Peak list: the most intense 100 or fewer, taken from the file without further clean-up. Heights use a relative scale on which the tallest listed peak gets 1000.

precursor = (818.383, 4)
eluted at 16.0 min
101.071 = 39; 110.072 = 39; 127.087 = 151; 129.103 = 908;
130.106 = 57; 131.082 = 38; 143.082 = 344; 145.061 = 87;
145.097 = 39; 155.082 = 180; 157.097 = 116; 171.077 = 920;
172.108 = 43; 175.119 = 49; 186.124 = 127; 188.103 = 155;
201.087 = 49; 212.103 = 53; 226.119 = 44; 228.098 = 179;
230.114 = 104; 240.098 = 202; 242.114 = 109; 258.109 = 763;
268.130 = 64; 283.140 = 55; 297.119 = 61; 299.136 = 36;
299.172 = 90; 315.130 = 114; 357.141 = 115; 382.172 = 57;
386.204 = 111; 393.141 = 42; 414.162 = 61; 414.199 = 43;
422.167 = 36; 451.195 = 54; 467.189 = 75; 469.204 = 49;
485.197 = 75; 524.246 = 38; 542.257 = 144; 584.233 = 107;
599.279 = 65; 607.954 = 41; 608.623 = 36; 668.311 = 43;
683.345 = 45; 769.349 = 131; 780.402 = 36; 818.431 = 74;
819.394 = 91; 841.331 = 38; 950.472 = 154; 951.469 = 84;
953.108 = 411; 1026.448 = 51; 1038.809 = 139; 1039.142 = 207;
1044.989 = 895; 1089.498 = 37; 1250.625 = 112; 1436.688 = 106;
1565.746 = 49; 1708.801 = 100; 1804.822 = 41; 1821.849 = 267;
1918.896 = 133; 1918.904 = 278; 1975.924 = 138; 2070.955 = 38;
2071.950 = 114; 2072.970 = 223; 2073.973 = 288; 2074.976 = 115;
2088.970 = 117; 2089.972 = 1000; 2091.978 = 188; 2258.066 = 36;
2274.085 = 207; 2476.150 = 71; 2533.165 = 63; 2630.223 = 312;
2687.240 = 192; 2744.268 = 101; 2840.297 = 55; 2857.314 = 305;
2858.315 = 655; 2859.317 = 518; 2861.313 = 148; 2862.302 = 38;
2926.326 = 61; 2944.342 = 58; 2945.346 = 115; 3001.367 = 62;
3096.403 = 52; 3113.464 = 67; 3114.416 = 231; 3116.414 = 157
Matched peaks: 175.119 -> y_1; 683.345 -> y_7; 780.402 -> y_8; 950.472 -> y_10; 1250.625 -> y_13; 1436.688 -> y_15; 1708.801 -> y_18; 1821.849 -> y_19; 607.954 -> y_19^3; 1918.896 -> y_20; 1975.924 -> y_21; 2088.970 -> y_22; 1044.989 -> y_22^2; 2274.085 -> y_24; 2476.150 -> y_26; 2533.165 -> y_27; 2630.223 -> y_28; 2687.240 -> y_29; 2744.268 -> y_30; 2857.314 -> y_31; 953.108 -> y_31^3; 2944.342 -> y_32; 3001.367 -> y_33; 3114.416 -> y_34; 1038.809 -> y_34^3; 157.097 -> b_2; 414.199 -> b_5; 3096.403 -> b_35; 1804.822 -> y_19-NH3; 2070.955 -> y_22-H2O; 2071.950 -> y_22-NH3; 2926.326 -> y_32-H2O; 129.103 -> a_2; 386.204 -> a_5; 212.103 -> internal-GGP; 228.098 -> internal-P[Oxidation]GG; 240.098 -> internal-P[Oxidation]GS-H2O; 242.114 -> internal-PGS; 258.109 -> internal-P[Oxidation]GS; 268.130 -> internal-P[Oxidation]GP; 297.119 -> internal-QGE-H2O; 299.136 -> internal-GPGS; 299.172 -> internal-GKP[Oxidation]; 315.130 -> internal-QGE; 357.141 -> internal-PGSD; 382.172 -> internal-P[Oxidation]GGPG; 414.162 -> internal-PGSDG; 469.204 -> internal-P[Oxidation]GGPGS; 485.197 -> internal-P[Oxidation]GSP[Oxidation]GG; 542.257 -> internal-PGSDGK; 101.071 -> imm(Q); 130.106 -> a_2 isotope; 951.469 -> y_10 isotope; 1039.142 -> y_34^3 isotope; 2072.970 -> y_22-NH3 isotope; 2073.973 -> y_22-NH3 2nd isotope; 2074.976 -> y_22-NH3 3rd isotope; 2858.315 -> y_31 isotope; 2859.317 -> y_31 2nd isotope; 2945.346 -> y_32 isotope
Top candidate: GVP[Oxidation]GSP[Oxidation]GGPGSDGKP[Oxidation]GPP[Oxidation]GSQGESGRP[Oxidation]GPP[Oxidation]GPSGPR
Conf.: 0.50
Not ruled out: GVP[Oxidation]GSPGGP[Oxidation]GSDGKP[Oxidation]GPP[Oxidation]GSQGESGRP[Oxidation]GPP[Oxidation]GPSGPR 0.10
Too few site-determining ions to place the modification firmly.
Observed mass: 3269.503 Da

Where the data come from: Material from Equus caballus was analysed. Sample conditions: material: superficial digital flexor tendon interfascicular matrix; time: 1-2 years. Protein digestion was performed with trypsin. Which instrument? Q Exactive.